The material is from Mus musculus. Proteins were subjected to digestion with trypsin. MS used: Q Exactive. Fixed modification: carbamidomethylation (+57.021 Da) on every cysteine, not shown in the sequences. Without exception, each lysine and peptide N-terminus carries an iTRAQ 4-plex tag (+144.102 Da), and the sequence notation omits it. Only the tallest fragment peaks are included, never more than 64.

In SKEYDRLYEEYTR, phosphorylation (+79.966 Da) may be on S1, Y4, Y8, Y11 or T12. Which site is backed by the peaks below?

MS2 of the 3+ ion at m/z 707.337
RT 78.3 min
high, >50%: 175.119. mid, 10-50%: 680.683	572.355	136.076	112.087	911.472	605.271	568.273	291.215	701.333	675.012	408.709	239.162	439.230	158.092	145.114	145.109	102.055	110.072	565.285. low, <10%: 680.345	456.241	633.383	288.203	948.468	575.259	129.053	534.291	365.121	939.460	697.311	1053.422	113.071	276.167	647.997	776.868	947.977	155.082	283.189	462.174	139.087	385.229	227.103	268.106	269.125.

The modification is on Y8: SKEYDRLY(ph)EEYTR. On the basis of y3 at 439.230, y4 at 568.273 and y5 at 697.311, the site that fits is Y8, not Y11. The fragment evidence, b5++ at 456.241, y8++ at 605.271 and b5 at 911.472, agrees with Y8 but not with Y4. Agreement with y3 at 439.230, y4 at 568.273 and y5 at 697.311 is found for Y8 but not for T12.

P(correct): 99%
Matched peaks: 102.06 (immonium E), 112.09 (immonium R-NH3), 136.08 (immonium Y), 145.11 (cleaved tag), 158.09 (y1-NH3), 175.12 (y1), 276.17 (y2), 439.23 (y3), 456.24 (b5++), 534.29 (b6++), 568.27 (y4), 605.27 (y8++), 633.38 (b3), 697.31 (y5), 701.33 (precursor-H2O+++), 776.87 (b9++), 911.47 (b5), 1053.42 (y7)